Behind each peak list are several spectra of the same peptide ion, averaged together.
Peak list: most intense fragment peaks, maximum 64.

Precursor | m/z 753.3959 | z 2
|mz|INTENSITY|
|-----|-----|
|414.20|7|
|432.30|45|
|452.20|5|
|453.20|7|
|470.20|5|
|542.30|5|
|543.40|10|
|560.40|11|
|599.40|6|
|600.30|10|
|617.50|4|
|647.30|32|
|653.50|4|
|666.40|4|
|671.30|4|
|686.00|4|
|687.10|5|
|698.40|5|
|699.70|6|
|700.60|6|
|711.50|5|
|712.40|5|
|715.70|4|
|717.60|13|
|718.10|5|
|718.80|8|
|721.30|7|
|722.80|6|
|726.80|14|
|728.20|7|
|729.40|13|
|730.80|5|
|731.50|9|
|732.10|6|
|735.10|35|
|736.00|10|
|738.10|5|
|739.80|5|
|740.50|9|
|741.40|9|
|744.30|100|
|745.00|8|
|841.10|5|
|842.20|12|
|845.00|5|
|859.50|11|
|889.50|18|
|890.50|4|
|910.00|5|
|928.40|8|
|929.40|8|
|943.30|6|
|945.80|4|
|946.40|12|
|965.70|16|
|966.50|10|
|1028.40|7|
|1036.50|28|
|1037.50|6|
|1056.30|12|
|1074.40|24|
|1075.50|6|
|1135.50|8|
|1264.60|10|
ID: QLEVFELSQPTSK
Estimated confidence: very high
Theoretical neutral mass: 1504.7773 Da; Intensity explained: 56%; Bond coverage: 7 of 12; From protein: U3 small nucleolar RNA-associated protein 4 (utp4, O60161); Position in protein: 464-476; Order taken from the database: Q1-L2, E6-L7, P10-K13
Explained peaks: precursor-18^2 at 744.30, y4 at 432.30, y6 at 647.30, y9 at 1036.50, b9 at 1074.40, y8 at 889.50, b6-17 at 729.40, b8 at 946.40, y5 at 560.40, b7 at 859.50, y11 at 1264.60, b5-17 at 600.30, y10 at 1135.50, b8-18 at 928.40, y4-18 at 414.20, b6-18 at 728.20, b4-17 at 453.20, b5-18 at 599.40, b9 iso1 at 1075.50, y9 iso1 at 1037.50, y5-18 at 542.30, b4 at 470.20, b4-18 at 452.20, y8 iso1 at 890.50

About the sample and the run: Source species: Schizosaccharomyces pombe. For these spectra the fragmentation method was CID. The fragment scans are low resolution (about ±0.5 m/z).